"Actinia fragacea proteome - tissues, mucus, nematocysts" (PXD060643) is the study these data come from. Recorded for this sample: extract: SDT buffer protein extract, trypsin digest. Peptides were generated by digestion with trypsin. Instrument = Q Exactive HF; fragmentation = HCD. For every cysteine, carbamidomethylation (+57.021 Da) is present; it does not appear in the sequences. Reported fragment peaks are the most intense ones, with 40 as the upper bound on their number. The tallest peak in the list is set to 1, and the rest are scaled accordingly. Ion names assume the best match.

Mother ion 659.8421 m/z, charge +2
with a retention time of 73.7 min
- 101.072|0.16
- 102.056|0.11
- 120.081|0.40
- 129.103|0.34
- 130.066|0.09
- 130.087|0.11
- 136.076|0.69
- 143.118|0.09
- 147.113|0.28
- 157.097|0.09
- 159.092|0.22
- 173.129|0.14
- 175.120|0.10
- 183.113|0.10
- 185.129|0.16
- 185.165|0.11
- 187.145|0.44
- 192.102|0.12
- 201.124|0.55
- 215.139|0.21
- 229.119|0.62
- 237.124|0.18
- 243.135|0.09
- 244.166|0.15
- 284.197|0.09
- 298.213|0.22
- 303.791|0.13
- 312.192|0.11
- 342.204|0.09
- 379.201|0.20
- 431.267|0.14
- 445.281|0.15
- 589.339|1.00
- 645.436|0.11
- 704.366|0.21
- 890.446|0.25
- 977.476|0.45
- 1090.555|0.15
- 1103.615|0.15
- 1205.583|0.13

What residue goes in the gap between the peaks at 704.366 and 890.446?
The residue mass of tryptophan (W) is 186.079, which matches the gap of 186.080.

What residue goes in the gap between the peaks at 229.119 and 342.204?
Gap 113.085: leucine or isoleucine (L/I), residue mass 113.084.

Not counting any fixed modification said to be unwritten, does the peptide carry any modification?
Modifications to report: none.

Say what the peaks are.
y1-H2O = 129.10, y1-NH3 = 130.09, y1 = 147.11, Imm-W = 159.09, internal-LT-CO = 187.15, a2 = 201.12, internal-LT = 215.14, b2 = 229.12, internal-PLT = 312.19, b3 = 342.20, y3 = 379.20, y5 = 589.34, y6 = 704.37, y7 = 890.45, y8 = 977.48, y9 = 1090.56, y10 = 1205.58

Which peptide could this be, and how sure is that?
1. IDLSWDPLTMK, 99%

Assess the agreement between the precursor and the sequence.
Computed m/z 659.8392, giving +4.4 ppm error.

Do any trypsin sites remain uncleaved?
No missed cleavages.

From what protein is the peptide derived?
Poly(U)-binding-splicing factor PUF60-like isoform X1 (LOC116308966, A0A6P8JGD9, Actinia tenebrosa), residues 181 to 191.